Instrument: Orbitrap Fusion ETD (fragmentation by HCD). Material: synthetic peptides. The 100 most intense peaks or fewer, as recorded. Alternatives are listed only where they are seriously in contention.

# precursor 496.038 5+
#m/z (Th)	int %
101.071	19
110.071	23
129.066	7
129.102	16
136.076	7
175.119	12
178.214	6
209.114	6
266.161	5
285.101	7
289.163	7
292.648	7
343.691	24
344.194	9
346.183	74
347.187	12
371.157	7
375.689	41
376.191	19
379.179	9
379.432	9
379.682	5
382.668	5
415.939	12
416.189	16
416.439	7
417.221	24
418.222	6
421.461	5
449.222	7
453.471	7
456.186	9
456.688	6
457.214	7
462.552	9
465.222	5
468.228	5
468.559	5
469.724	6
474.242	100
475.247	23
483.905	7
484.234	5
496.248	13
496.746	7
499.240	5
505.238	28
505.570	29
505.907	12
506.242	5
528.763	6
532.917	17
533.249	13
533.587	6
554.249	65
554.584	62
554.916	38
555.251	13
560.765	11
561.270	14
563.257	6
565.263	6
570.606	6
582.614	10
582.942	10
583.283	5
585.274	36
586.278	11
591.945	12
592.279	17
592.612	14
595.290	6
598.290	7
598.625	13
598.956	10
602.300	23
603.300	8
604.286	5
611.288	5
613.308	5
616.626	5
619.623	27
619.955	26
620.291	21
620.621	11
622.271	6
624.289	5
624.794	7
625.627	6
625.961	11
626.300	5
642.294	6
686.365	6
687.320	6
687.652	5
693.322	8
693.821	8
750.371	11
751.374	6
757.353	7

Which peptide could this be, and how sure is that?
HM(ox)VTHKPGTDQHQM(ox)LTQGAGNR
Estimated confidence: secure
Other possibilities: n/a

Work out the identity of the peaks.
y1 at 175.119 | y2 at 289.163 | y3 at 346.183 | y4 at 417.221 | y4²⁺ at 209.114 | y5 at 474.242 | y6 at 602.300 | b2 at 285.101 | b5 at 622.271 | b6 at 750.371 | b6²⁺ at 375.689 | b10²⁺ at 560.765 | b11²⁺ at 624.794 | b12²⁺ at 693.322 | b12³⁺ at 462.552 | b13²⁺ at 757.353 | b13³⁺ at 505.238 | b14³⁺ at 554.249 | b15³⁺ at 591.945 | b16³⁺ at 625.627 | b18³⁺ at 687.320 | y5-NH3 at 457.214 | y6-NH3 at 585.274 | b6-CH4SO at 686.365 | internal-GA at 129.066 | internal-HK at 266.161 | internal-PGTD at 371.157 | immonium Q at 101.071 | immonium H at 110.071 | y3+i at 347.187 | b6²⁺+i at 376.191 | y4+i at 418.222 | y5+i at 475.247 | b13³⁺+i at 505.570 | b13³⁺+2i at 505.907 | b13³⁺+3i at 506.242 | b14³⁺+i at 554.584 | b14³⁺+2i at 554.916 | b14³⁺+3i at 555.251 | b10²⁺+i at 561.270 | y6-NH3+i at 586.278 | b15³⁺+i at 592.279 | b15³⁺+2i at 592.612 | y6+i at 603.300 | b16³⁺+i at 625.961 | b16³⁺+2i at 626.300 | b18³⁺+i at 687.652 | b12²⁺+i at 693.821 | b6+i at 751.374